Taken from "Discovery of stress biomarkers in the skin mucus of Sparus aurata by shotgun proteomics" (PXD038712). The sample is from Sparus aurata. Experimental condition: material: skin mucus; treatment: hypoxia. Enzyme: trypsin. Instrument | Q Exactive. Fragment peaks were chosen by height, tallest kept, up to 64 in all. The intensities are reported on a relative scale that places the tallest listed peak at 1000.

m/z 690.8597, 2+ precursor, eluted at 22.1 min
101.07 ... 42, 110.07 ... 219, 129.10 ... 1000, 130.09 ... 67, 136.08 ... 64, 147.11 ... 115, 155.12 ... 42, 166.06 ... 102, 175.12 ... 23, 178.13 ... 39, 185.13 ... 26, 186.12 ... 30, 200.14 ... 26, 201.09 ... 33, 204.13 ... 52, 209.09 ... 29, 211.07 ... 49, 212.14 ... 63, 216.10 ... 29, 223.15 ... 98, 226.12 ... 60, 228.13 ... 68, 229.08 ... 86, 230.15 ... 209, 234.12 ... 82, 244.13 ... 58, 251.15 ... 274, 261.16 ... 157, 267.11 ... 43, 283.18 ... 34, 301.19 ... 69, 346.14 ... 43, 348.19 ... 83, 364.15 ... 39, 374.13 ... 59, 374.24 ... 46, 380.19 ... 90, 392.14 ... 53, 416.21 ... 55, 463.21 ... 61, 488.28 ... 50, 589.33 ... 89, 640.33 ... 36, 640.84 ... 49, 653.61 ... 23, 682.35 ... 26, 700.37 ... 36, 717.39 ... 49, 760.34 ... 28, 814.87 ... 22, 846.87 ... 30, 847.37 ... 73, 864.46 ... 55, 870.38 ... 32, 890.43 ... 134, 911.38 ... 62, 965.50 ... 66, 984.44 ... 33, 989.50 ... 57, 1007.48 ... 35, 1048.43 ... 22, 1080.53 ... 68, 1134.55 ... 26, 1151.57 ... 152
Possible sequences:
#1 TKADTFQTNINK (0.99)
Modifications: none; Mass error: +0.3 ppm; Matched intensity: 53%; Taxon: Sparus aurata; Order not fixed by the main ion series: none
Labelled peaks:
101.07	Q immonium
129.10	y1-18
130.09	y1-17
147.11	y1
212.14	b2-18
230.15	b2
244.13	y2-17
261.16	y2
283.18	b3-18
301.19	b3
346.14	internal DTF-18
364.15	internal DTF
374.24	y3
416.21	b4
488.28	y4
589.33	y5
640.33	y11^2
640.84	y11^2 iso1
700.37	y6-17
717.39	y6
864.46	y7
965.50	y8
1007.48	b9
1080.53	y9
1134.55	y10-17
1151.57	y10
Apparently also in the isolation window: LHETAAMAAQHSM[+15.9949]VDDGSGK, 3+, precursor 691.31. Ions: y2 204.13, b2 251.15, y4 348.19, b3 380.19, y5 463.21, y9 911.38, y10 1048.43